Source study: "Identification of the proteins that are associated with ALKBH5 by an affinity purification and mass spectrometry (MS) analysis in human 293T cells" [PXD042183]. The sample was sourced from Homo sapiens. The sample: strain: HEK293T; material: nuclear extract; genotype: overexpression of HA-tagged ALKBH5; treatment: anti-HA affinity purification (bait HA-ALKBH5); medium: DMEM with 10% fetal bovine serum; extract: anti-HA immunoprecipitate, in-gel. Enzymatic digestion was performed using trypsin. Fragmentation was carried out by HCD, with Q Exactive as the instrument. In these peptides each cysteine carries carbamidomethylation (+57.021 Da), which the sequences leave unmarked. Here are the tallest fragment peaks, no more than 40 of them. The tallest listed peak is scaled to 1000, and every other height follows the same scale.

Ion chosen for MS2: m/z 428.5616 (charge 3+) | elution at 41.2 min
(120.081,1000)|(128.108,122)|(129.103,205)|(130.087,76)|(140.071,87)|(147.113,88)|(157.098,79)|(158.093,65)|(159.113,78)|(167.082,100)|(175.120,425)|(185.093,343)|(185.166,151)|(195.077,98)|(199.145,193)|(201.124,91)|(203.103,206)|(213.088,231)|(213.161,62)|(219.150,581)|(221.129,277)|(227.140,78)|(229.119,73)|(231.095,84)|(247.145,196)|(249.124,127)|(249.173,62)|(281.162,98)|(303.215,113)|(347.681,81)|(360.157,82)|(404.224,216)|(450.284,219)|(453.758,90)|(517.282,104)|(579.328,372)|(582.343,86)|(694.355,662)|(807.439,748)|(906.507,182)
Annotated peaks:
- y(1)+, 175.120
- y(2)+, 303.215
- y(3)+, 450.284
- y(4)+, 579.328
- y(5)+, 694.355
- y(5)++, 347.681
- y(6)+, 807.439
- y(6)++, 404.224
- y(7)+, 906.507
- y(7)++, 453.758
- y(1)-NH3+, 158.093
- y(4)-H2O++, 281.162
- b(2)-H2O+, 213.088
- b(3)-H2O+, 360.157
- a(2)+, 203.103
- int. VL-CO, 185.166
- int. LD-CO, 201.124
- int. VL, 213.161
- int. FV-CO, 219.150
- int. TF-CO, 221.129
- int. LD, 229.119
- int. FV, 247.145
- int. TF, 249.124
- immonium F, 120.081
Likeliest peptide: (+42.01)-STFVLDEFKR
Match confidence: 0.85
Precursor mass error: +5.6 ppm
Explained intensity: 77%
Cleavages seen: 7 of 9
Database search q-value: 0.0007
Taxon: Homo sapiens
Precursor neutral mass: 1282.663 Da